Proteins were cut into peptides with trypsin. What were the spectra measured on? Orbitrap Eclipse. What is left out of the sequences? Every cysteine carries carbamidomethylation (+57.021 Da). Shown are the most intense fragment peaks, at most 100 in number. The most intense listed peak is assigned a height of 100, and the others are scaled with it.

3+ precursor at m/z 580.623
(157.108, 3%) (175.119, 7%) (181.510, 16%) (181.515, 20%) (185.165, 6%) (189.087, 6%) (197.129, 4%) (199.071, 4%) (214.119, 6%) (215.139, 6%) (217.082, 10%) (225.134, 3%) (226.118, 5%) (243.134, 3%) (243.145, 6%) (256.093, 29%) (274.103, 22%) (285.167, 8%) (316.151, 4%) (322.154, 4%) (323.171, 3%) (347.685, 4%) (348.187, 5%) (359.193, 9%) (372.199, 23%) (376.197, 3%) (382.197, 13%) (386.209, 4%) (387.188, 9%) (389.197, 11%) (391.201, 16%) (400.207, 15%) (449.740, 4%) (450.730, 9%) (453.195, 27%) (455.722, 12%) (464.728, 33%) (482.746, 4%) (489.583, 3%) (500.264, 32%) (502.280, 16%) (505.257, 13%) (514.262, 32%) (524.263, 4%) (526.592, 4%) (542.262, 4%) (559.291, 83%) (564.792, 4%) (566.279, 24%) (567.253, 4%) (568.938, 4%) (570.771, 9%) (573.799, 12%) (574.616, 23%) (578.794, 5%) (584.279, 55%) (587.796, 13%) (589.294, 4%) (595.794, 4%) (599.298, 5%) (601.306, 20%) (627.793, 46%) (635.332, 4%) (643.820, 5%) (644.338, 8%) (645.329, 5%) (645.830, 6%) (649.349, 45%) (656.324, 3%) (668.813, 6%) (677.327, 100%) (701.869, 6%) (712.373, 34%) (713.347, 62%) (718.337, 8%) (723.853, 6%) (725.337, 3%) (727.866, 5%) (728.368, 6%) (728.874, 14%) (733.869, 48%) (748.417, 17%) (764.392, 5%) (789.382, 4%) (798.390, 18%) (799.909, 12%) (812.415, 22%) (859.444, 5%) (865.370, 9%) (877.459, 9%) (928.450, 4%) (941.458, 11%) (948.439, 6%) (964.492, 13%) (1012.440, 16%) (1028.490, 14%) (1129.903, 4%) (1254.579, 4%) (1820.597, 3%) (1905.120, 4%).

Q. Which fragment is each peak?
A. {"175.12": "y1+ +R", "322.15": "y2+ +M(+15.99)", "453.20": "y3+ +M", "566.28": "y4+ +L", "713.35": "y5+ +F", "812.42": "y6+ +V", "941.46": "y7+ +E", "1028.49": "y8+ +S", "578.79": "y9++ +K", "285.17": "b2+ +RQ", "372.20": "b3+ +S", "584.28": "b5+ +PD", "712.37": "b6+ +K", "400.21": "b7++ +S", "928.45": "b8+ +E", "464.73": "b8++", "514.26": "b9++ +V", "587.80": "b10++ +F", "644.34": "b11++ +L", "157.11": "y1-H2O+", "389.20": "y3-CH4SO+", "502.28": "y4-CH4SO+", "649.35": "y5-CH4SO+", "748.42": "y6-CH4SO+", "877.46": "y7-CH4SO+", "964.49": "y8-CH4SO+", "1254.58": "y10-NH3+", "627.79": "y10-NH3++", "567.25": "b5-NH3+", "347.69": "b6-H2O++", "391.20": "b7-H2O++", "455.72": "b8-H2O++", "505.26": "b9-H2O++", "635.33": "b11-H2O++", "559.29": "p-CH4SO+++", "574.62": "p-H2O+++", "316.15": "int(SEV)", "656.32": "int(PDKSEV)"}

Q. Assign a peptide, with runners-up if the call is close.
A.
#1 RQSPDKSEVFLMM(+15.99)R | 0.90
#2 RQSPDKSEVFLM(+15.99)MR | 0.10
Same sequence; the site is what is uncertain.